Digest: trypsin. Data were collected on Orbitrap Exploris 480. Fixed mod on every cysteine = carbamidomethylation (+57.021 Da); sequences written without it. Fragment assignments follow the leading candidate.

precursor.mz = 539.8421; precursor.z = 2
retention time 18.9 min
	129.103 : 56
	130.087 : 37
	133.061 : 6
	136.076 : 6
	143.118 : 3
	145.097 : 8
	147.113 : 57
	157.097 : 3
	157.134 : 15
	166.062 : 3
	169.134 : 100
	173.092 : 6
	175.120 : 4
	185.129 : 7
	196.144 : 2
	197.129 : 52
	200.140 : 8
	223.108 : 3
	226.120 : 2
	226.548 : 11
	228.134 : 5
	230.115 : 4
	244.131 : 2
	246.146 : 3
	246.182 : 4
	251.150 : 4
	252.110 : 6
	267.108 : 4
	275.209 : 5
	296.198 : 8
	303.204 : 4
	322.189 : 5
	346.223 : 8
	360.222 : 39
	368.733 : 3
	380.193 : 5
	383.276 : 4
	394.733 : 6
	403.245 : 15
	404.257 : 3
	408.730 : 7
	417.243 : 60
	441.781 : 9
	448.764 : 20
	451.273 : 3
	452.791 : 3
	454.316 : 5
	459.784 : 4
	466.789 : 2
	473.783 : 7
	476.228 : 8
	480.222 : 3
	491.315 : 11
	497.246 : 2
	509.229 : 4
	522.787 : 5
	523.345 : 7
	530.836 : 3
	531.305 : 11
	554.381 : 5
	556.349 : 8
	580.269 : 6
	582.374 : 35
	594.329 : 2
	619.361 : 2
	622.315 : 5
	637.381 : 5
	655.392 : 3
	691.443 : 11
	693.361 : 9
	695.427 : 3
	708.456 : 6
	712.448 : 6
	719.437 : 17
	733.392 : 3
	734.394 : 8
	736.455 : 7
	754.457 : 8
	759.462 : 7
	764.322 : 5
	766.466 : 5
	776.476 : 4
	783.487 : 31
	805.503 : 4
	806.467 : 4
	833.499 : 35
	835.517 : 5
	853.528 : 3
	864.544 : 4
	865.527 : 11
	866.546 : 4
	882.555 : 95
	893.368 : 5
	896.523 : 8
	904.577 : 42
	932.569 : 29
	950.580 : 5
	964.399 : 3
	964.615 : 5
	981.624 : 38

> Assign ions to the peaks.
147.113 (y1 +K), 246.182 (y2 +V), 303.204 (y3 +G), 360.222 (y4 +G), 556.349 (y6 +PV), 712.448 (y7 +R), 783.487 (y8 +A), 882.555 (y9 +V), 441.781 (y9^2), 981.624 (y10 +V), 491.315 (y10^2), 197.129 (b2 +PV), 296.198 (b3 +V), 776.476 (b8), 833.499 (b9 +G), 932.569 (b10 +V), 466.789 (b10^2), 129.103 (y1-H2O), 130.087 (y1-NH3), 695.427 (y7-NH3), 766.466 (y8-NH3), 865.527 (y9-NH3), 169.134 (a2), 805.503 (a9), 904.577 (a10), 530.836 (prec-H2O^2), 157.097 (VG internal)

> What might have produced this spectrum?
PVVARPVGGVK 99%

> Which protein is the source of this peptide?
Glycosyltransferase (Ferpe_0502, H9UAU7), residues 331 to 341.

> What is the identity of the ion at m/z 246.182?
m/z 246.182 is identified as y2, representing the last 2 residues (VK), charge 1+.